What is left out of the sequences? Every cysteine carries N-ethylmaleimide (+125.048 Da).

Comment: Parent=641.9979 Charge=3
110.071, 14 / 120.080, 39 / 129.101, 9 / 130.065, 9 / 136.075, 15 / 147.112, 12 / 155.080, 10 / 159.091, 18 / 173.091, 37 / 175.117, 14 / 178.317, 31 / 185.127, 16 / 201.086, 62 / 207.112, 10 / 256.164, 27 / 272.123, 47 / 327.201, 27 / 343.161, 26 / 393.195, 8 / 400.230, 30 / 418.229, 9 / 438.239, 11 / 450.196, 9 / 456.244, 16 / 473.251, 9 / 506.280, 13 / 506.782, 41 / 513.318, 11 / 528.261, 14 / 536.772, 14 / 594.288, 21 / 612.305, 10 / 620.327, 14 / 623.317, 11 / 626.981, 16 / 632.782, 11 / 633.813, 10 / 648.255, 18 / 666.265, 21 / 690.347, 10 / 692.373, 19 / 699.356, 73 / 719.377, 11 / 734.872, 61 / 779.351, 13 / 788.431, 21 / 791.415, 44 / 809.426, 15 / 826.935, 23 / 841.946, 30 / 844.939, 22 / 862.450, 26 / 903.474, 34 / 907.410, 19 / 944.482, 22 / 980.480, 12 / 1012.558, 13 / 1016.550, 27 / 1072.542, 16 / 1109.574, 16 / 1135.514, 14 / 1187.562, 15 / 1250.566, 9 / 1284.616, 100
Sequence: AEAALALPDQHFLEEAAK
Posterior probability: 99%
Theoretical neutral mass: 1922.9738 Da
Matched intensity: 57%
Backbone bonds with an ion: 11 of 17
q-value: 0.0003
Observed mass: 1922.972 Da
Ion assignments:
| m/z | ion |
|---|---|
| 110.071 | H immonium |
| 120.080 | F immonium |
| 129.101 | y1-H2O |
| 147.112 | y1 |
| 173.091 | a2 |
| 185.127 | int. AL |
| 201.086 | b2 |
| 256.164 | int. AAL |
| 272.123 | b3 |
| 327.201 | int. AALA |
| 343.161 | b4 |
| 418.229 | y4 |
| 438.239 | b5-H2O |
| 456.244 | b5 |
| 528.261 | y9-NH3^2 |
| 536.772 | y9^2 |
| 594.288 | y10^2 |
| 633.813 | y11-H2O^2 |
| 690.347 | y12-H2O^2 |
| 699.356 | y12^2 |
| 734.872 | y13^2 |
| 791.415 | y14^2 |
| 826.935 | y15^2 |
| 862.450 | y16^2 |
| 944.482 | y8 |
| 1072.542 | y9 |
| 1187.562 | y10 |
| 1284.616 | y11 |

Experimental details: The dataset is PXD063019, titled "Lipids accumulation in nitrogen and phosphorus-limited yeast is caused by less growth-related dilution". Species listed for the study: Yarrowia lipolytica and Rhodotorula toruloides. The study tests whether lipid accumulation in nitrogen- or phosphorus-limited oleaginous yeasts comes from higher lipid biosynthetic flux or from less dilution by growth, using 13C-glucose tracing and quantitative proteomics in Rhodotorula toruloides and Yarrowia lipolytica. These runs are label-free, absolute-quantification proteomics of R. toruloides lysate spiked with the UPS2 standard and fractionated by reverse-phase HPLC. The sample: strain: IFO0880; material: cells; method: label-free data-dependent acquisition, Orbitrap Fusion Lumos. Protein cleavage by trypsin. For these spectra the fragmentation method was HCD.